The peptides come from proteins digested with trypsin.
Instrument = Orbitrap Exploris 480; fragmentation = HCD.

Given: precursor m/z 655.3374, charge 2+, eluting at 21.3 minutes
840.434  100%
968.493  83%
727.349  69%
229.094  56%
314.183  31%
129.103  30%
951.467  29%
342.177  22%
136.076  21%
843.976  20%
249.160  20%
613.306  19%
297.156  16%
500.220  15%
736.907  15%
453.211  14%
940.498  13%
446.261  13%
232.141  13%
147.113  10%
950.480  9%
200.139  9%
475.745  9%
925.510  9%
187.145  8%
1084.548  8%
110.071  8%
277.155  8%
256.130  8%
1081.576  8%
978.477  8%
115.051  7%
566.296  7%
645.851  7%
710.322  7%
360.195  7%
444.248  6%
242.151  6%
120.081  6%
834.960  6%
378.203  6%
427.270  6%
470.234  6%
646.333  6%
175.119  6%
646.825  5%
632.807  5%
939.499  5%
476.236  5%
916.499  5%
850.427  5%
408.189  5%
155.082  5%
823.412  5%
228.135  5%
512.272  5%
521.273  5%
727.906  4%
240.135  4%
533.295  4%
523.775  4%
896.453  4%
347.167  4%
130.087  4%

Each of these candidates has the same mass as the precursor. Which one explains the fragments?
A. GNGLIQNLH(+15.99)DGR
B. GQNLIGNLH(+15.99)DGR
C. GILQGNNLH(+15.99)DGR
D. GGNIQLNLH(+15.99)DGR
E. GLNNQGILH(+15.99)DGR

Pick D, GGNIQLNLH(+15.99)DGR.

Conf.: fairly confident, 90%
Labelled peaks: 110.071 imm(H) | 115.051 b(2)+ | 175.119 y(1)+ | 200.139 internal-NI-CO | 228.135 internal-NI | 229.094 b(3)+ | 232.141 y(2)+ | 242.151 internal-IQ | 314.183 a(4)+ | 342.177 b(4)+ | 347.167 y(3)+ | 453.211 b(5)-NH3+ | 470.234 b(5)+ | 475.745 y(8)-H2O++ | 476.236 y(8)-NH3++ | 500.220 y(4)+ | 566.296 b(6)-NH3+ | 613.306 y(5)+ | 646.333 parent-H2O++ | 646.825 parent-NH3++ | 710.322 y(6)-NH3+ | 727.349 y(6)+ | 823.412 y(7)-NH3+ | 840.434 y(7)+ | 950.480 y(8)-H2O+ | 951.467 y(8)-NH3+ | 968.493 y(8)+ | 1081.576 y(9)+